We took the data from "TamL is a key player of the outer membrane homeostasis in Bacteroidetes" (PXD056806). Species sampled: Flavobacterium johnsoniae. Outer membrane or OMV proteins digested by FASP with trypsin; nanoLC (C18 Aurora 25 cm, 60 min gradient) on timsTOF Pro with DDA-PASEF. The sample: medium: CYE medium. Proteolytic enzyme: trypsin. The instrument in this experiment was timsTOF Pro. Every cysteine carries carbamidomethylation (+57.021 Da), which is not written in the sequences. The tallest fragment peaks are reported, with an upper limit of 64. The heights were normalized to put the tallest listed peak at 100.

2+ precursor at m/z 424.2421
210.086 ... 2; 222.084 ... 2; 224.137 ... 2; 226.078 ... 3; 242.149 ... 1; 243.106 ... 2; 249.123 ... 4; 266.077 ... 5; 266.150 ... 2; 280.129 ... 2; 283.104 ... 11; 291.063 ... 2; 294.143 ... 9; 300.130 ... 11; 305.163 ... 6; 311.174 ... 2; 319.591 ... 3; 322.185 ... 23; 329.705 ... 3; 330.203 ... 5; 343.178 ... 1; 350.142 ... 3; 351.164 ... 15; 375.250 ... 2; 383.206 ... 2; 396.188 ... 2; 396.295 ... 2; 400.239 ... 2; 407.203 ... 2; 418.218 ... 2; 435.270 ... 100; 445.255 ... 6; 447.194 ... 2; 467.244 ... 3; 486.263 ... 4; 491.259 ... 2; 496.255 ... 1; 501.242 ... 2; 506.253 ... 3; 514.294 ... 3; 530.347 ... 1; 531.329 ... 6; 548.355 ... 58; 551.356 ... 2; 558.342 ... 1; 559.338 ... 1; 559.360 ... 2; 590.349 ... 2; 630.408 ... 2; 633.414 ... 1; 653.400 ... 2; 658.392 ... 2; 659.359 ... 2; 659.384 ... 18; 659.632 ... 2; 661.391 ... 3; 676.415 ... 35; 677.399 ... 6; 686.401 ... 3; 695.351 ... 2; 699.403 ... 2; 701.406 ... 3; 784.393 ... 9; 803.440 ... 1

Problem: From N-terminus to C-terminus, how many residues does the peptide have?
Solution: Residue count: 7.

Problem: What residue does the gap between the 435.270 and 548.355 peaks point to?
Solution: The difference is 113.085, which corresponds to leucine or isoleucine (L/I), residue mass 113.084.

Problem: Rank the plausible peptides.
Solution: GNQILFR
Confidence: almost certain, 98%

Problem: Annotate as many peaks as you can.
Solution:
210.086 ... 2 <unassigned>; 222.084 ... 2 <unassigned>; 224.137 ... 2 <unassigned>; 226.078 ... 3 <unassigned>; 242.149 ... 1 <int. QI>; 243.106 ... 2 <int. NQ>; 249.123 ... 4 <unassigned>; 266.077 ... 5 <unassigned>; 266.150 ... 2 <unassigned>; 280.129 ... 2 <unassigned>; 283.104 ... 11 <b3-NH3>; 291.063 ... 2 <unassigned>; 294.143 ... 9 <unassigned>; 300.130 ... 11 <b3>; 305.163 ... 6 <y2-NH3>; 311.174 ... 2 <unassigned>; 319.591 ... 3 <unassigned>; 322.185 ... 23 <y2>; 329.705 ... 3 <unassigned>; 330.203 ... 5 <unassigned>; 343.178 ... 1 <unassigned>; 350.142 ... 3 <unassigned>; 351.164 ... 15 <unassigned>; 375.250 ... 2 <unassigned>; 383.206 ... 2 <unassigned>; 396.188 ... 2 <b4-NH3>; 396.295 ... 2 <unassigned>; 400.239 ... 2 <unassigned>; 407.203 ... 2 <unassigned>; 418.218 ... 2 <unassigned>; 435.270 ... 100 <y3>; 445.255 ... 6 <unassigned>; 447.194 ... 2 <unassigned>; 467.244 ... 3 <unassigned>; 486.263 ... 4 <unassigned>; 491.259 ... 2 <unassigned>; 496.255 ... 1 <unassigned>; 501.242 ... 2 <unassigned>; 506.253 ... 3 <unassigned>; 514.294 ... 3 <unassigned>; 530.347 ... 1 <y4-H2O>; 531.329 ... 6 <y4-NH3>; 548.355 ... 58 <y4>; 551.356 ... 2 <unassigned>; 558.342 ... 1 <unassigned>; 559.338 ... 1 <unassigned>; 559.360 ... 2 <unassigned>; 590.349 ... 2 <unassigned>; 630.408 ... 2 <unassigned>; 633.414 ... 1 <unassigned>; 653.400 ... 2 <unassigned>; 658.392 ... 2 <unassigned>; 659.359 ... 2 <unassigned>; 659.384 ... 18 <y5-NH3>; 659.632 ... 2 <unassigned>; 661.391 ... 3 <unassigned>; 676.415 ... 35 <y5>; 677.399 ... 6 <unassigned>; 686.401 ... 3 <unassigned>; 695.351 ... 2 <unassigned>; 699.403 ... 2 <unassigned>; 701.406 ... 3 <unassigned>; 784.393 ... 9 <unassigned>; 803.440 ... 1 <unassigned>

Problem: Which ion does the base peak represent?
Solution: The ion at m/z 435.270 is y3, corresponding to the last 3 residues (LFR), charge 1+.

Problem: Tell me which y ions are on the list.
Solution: y2, y3, y4 and y5.